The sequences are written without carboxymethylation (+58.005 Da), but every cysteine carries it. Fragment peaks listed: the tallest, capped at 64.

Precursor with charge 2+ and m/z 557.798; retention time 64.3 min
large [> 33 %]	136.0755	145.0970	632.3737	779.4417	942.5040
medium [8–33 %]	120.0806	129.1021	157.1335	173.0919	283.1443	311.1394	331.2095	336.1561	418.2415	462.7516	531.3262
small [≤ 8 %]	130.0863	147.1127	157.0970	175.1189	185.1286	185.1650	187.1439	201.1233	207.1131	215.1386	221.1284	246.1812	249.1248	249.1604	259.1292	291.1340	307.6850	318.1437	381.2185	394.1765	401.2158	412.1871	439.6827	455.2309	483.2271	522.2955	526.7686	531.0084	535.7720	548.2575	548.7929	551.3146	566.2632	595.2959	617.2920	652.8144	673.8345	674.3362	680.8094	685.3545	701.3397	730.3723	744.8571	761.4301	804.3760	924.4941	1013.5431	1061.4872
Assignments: 175.1189 = y1 +R, 331.2095 = y3 +GV, 418.2415 = y4 +S, 531.3262 = y5 +I, 632.3737 = y6 +T, 779.4417 = y7 +F, 942.5040 = y8 +Y, 1013.5431 = y9 +A, 173.0919 = b2 +TA, 336.1561 = b3 +Y, 483.2271 = b4 +F, 401.2158 = y4-NH3, 307.6850 = y6-H2O²⁺, 761.4301 = y7-H2O, 381.2185 = y7-H2O²⁺, 924.4941 = y8-H2O, 462.7516 = y8-H2O²⁺, 318.1437 = b3-H2O, 566.2632 = b5-H2O, 145.0970 = a2, 455.2309 = a4, 548.7929 = precursor-H2O²⁺, 129.1021 = internal-GV-CO, 157.0970 = internal-GV, 187.1439 = internal-TI-CO, 201.1233 = internal-IS, 215.1386 = internal-TI, 221.1284 = internal-FT-CO, 249.1248 = internal-FT, 283.1443 = internal-YF-CO, 311.1394 = internal-YF, 394.1765 = internal-YFT-H2O, 412.1871 = internal-YFT, 120.0806 = imm. F, 136.0755 = imm. Y
Likeliest peptide: TAYFTISGVR, probability 99%
Modified residues: none
Formula: C51H79N13O15
Calculated monoisotopic mass: 1113.5819 Da
Cleavages seen: 8 of 9
Precursor neutral mass: 1113.581 Da

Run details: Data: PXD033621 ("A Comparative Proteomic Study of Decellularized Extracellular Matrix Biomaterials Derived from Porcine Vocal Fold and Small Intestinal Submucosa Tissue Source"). Material from Sus scrofa was analysed. Protein cleavage by trypsin. These spectra were measured on Orbitrap Fusion.